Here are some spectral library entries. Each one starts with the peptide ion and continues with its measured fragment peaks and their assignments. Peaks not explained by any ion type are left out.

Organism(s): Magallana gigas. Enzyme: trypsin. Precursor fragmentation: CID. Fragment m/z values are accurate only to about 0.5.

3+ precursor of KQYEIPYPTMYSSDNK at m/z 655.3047
(261.25,11) y2
(380.36,11) b6^2
(512.87,70) y9-H2O^2
(521.85,100) y9^2
(550.22,20) y5
(617.44,15) b10-H2O^2
(626.41,25) b10^2
(644.27,17) b5-H2O
(662.32,35) b5
(663.34,11) b5 iso1
(708.13,17) b11^2 or y12^2
(713.29,25) y6
(714.36,8) y6 iso1
(751.53,16) b12^2
(909.64,17) b15^2 or y15-H2O^2
(922.43,68) b7
(923.41,32) b7 iso1
(1042.42,16) y9
Certainty: 0.90

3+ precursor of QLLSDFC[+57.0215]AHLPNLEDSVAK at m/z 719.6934
(338.31,6) b3-NH3
(404.37,5) y4
(486.85,16) y9^2
(527.87,49) b9-H2O^2
(539.31,10) b5-H2O
(543.45,7) y10^2
(584.48,43) b10-H2O^2
(612.00,7) y11^2
(639.59,30) y17^3
(647.53,9) y12^2
(687.40,6) b6-NH3
(699.05,17) b12^2
(727.69,7) y13^2
(801.11,69) y14^2
(858.58,47) y15^2
(868.62,18) b15-H2O^2
(875.38,7) y8
(902.16,100) y16^2
(958.67,73) y17^2
(972.50,56) y9
(973.49,23) y9 iso1
(997.13,7) b18-H2O^2
(1167.51,5) b10-H2O
Certainty: 0.99

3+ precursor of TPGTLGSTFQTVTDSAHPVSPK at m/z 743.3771
(331.24,9) y3
(411.81,9) y8^2
(452.26,13) b5-H2O
(470.33,13) b5
(519.82,12) y10^2
(527.27,35) y5 or b6
(546.36,12) b11^2
(569.43,9) y11^2
(586.88,21) b12-H2O^2 or y17^3
(619.75,9) y12^2
(646.32,13) b13^2 or y6-H2O
(664.32,16) y6
(665.50,8) y6 iso1
(703.92,21) b14^2
(709.99,52) y21^3
(715.31,8) b8
(735.45,9) y7
(808.00,12) y15^2
(822.43,12) y8
(851.55,45) y16^2 or b17^2
(880.10,100) y17^2
(936.63,47) y18^2
(937.44,32) y9
(938.41,11) y9 iso1
(984.09,15) b20-H2O^2
(987.20,9) y19^2
(990.49,8) b10
(993.14,23) b20^2
(1038.46,39) y10
(1039.45,19) y10 iso1
(1073.49,11) b11-H2O
Certainty: 0.99

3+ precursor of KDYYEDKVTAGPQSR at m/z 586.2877
(472.37,26) y9^2
(487.26,26) y4
(512.37,28) b8-H2O^2
(529.63,37) y10^2
(544.27,58) y5
(545.24,20) y5 iso1
(571.94,26) b9^2
(607.56,13) b10^2
(615.31,42) y6
(616.28,15) y6 iso1
(699.37,24) b5 or y7-NH3
(716.34,79) y7
(717.34,33) y7 iso1
(757.53,46) y13^2
(814.72,71) y14^2
(815.44,100) y8
(816.43,25) y8 iso1
(942.37,17) b7
Certainty: 0.99

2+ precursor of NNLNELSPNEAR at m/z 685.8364
(342.25,10) b3
(585.41,12) b5
(586.35,33) y5
(587.33,9) y5 iso1
(673.28,39) y6
(674.31,20) y6 iso1
(676.69,100) p-H2O^2
(698.53,7) b6
(786.46,13) y7
(787.57,9) y7 iso1
(915.47,7) y8
(1029.51,11) y9
(1030.56,6) y9 iso1
(1142.65,4) y10
Certainty: 0.99

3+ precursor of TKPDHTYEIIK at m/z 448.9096
(230.18,9) b2
(260.25,3) y2
(442.42,8) b4
(443.06,18) p-H2O^3
(549.46,64) y9-H2O^2
(558.45,100) y9^2
(665.40,4) y5
(766.49,4) y6
(767.47,3) y6 iso1
Certainty: 0.99